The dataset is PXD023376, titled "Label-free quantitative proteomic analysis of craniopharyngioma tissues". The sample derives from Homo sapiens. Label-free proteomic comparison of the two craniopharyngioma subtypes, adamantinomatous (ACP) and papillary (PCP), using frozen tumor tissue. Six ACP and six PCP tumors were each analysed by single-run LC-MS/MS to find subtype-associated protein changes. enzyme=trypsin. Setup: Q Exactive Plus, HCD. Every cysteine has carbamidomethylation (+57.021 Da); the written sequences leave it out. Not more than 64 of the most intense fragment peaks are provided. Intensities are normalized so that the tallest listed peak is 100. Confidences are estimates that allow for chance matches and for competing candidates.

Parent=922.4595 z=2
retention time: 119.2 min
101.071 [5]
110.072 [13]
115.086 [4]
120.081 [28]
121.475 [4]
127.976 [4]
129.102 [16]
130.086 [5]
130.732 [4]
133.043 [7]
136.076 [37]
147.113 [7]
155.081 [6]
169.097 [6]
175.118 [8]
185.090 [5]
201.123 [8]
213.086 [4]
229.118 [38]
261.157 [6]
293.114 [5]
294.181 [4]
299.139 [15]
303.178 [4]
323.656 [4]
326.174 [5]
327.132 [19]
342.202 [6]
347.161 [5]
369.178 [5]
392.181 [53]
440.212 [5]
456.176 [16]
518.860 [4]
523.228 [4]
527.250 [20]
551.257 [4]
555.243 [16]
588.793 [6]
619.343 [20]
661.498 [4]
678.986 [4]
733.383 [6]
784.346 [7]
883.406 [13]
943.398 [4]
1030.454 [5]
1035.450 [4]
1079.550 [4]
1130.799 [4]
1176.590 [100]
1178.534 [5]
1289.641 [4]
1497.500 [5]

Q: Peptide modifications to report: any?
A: No, there is none to report.

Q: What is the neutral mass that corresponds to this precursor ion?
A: Take the m/z, subtract 1.00728, multiply what remains by 2, and you get 1842.904 Da.

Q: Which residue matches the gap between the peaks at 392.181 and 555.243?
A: The difference is 163.062, which corresponds to tyrosine (Y), residue mass 163.063.

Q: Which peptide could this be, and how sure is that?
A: VEYYIPGSTTNPEVFK (secure, 99%)

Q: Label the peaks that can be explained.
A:
- y1+ +K, 147.113
- y2+ +F, 294.181
- y5+ +PEV, 619.343
- y6+ +N, 733.383
- y11+, 1176.590
- y11++, 588.793
- b2+ +VE, 229.118
- b3+ +Y, 392.181
- b4+ +Y, 555.243
- y1-H2O+, 129.102
- y1-NH3+, 130.086
- a2+, 201.123
- a4+, 527.250
- int(PG), 155.081
- int(EY), 293.114
- int(YY-CO), 299.139
- int(YY), 327.132
- int(NPEV), 440.212
- int(EYY), 456.176
- immonium F, 120.081
- immonium Y, 136.076

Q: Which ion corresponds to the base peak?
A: That peak, m/z 1176.590, is y11+: the last 11 residues (PGSTTNPEVFK), charge 1+.

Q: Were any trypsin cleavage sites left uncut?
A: No site was missed.

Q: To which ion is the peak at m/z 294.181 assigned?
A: That peak, m/z 294.181, is y2+: the last 2 residues (FK), charge 1+.